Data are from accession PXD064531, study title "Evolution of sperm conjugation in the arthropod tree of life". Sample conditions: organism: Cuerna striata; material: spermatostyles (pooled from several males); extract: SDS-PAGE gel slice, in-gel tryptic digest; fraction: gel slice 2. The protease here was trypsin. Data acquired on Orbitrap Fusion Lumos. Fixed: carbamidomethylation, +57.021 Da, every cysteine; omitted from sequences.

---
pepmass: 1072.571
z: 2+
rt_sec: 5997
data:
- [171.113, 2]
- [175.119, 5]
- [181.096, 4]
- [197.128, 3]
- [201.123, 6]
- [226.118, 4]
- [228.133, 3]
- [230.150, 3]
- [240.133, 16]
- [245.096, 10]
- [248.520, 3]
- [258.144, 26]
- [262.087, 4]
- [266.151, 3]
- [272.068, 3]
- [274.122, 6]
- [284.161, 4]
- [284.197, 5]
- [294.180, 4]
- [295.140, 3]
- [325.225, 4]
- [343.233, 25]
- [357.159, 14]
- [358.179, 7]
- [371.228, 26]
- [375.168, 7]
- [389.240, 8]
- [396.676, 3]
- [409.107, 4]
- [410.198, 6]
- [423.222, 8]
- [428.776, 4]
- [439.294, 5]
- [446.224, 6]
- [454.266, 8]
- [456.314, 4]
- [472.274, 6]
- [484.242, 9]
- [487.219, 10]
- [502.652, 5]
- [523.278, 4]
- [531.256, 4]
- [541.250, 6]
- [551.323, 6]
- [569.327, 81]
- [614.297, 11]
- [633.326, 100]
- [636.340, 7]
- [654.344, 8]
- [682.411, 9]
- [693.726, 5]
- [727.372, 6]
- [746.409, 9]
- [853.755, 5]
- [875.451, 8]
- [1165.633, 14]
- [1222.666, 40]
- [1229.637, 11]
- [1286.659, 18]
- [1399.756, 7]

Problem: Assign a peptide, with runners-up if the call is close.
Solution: LSGIICTIGPASVEIPM[+15.9949]IEK
Probability: 0.99

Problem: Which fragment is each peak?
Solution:
- 201.123: b2+
- 226.118: int(GPA)
- 230.150: a3+
- 240.133: b3-H2O+
- 258.144: b3+
- 284.197: int(GII)
- 343.233: a4+
- 357.159: int(ICT-H2O)
- 358.179: int(IPM[+15.9949])
- 371.228: b4+
- 375.168: int(ICT)
- 389.240: y3+
- 472.274: y4-CH4SO+
- 484.242: int(PASVE)
- 487.219: int(EIPM[+15.9949])
- 569.327: y5-CH4SO+
- 633.326: y5+
- 682.411: y6-CH4SO+
- 727.372: b7-H2O+
- 746.409: y6+
- 875.451: y7+
- 1222.666: y12-CH4SO+
- 1229.637: y11+
- 1286.659: y12+
- 1399.756: y13+

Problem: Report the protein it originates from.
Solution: Pyruvate kinase (g.17756, A0A1B6F736, Cuerna arida), residues 106 to 125; it is shared, with other genes numbering 4.

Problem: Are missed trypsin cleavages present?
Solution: Zero missed sites.